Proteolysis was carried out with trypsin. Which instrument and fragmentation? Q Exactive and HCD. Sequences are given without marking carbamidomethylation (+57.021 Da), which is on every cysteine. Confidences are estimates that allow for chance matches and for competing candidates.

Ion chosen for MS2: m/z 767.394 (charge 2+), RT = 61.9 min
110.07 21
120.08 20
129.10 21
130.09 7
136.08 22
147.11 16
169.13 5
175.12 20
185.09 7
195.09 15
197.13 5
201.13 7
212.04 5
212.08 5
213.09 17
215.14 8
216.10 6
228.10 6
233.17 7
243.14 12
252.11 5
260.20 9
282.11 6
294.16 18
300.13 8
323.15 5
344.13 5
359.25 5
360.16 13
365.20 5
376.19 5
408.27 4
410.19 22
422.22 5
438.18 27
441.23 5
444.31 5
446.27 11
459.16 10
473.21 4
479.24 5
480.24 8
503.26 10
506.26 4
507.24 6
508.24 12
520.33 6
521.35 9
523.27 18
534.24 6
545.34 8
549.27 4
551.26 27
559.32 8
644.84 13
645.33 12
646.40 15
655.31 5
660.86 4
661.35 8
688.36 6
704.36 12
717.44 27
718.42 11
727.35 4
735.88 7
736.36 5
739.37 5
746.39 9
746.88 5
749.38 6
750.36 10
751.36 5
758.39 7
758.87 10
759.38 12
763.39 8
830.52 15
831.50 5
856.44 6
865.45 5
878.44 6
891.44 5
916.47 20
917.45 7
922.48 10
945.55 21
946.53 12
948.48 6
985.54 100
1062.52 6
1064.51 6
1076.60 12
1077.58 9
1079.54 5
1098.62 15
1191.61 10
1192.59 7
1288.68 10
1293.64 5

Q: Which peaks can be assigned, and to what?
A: y1 175.12, y3 359.25, y4 446.27, y5 545.34, y6 646.40, y7 717.44, y8 830.52, y9 945.55, y10 1076.60, y11 1191.61, y12 1288.68, y12^2 644.84, y13^2 688.36, b3-H2O 228.10, precursor-H2O^2 758.39, precursor-NH3^2 758.87, precursor-NH3^2 iso1 759.38

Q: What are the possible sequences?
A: ASSPDMDLATVSALR
ID confidence: 99%

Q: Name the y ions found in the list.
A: y1, y3, y4, y5, y6, y7, y8, y9, y10, y11, y12 and y13.

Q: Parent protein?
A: Pyrroline-5-carboxylate reductase 1, mitochondrial (PYCR1, P32322), residues 32 to 46.